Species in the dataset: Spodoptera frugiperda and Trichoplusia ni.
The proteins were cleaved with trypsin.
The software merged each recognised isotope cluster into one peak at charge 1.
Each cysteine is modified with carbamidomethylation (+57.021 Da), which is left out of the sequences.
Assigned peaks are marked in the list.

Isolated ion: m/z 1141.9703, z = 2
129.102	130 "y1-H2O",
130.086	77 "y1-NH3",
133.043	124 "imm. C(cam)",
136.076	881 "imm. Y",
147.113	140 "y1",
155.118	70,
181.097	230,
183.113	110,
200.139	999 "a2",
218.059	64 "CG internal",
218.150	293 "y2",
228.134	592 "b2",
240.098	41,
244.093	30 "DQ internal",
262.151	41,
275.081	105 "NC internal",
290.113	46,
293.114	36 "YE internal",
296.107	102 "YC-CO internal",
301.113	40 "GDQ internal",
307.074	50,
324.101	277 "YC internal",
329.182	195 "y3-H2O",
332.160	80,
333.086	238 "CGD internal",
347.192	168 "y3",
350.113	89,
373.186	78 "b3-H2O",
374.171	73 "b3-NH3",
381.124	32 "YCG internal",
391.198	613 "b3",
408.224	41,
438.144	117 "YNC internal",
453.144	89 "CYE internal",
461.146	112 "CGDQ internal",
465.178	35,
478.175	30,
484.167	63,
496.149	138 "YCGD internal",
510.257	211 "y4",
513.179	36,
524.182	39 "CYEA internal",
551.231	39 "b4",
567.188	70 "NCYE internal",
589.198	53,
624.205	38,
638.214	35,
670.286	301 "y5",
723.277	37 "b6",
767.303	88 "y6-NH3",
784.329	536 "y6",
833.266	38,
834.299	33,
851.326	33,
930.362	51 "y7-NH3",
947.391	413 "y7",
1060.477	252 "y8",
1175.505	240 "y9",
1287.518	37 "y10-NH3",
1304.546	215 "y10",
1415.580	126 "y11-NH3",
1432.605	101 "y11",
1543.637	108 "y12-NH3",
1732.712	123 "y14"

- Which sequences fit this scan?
  * NLYCGDQQEDLYNCYEAK, 99%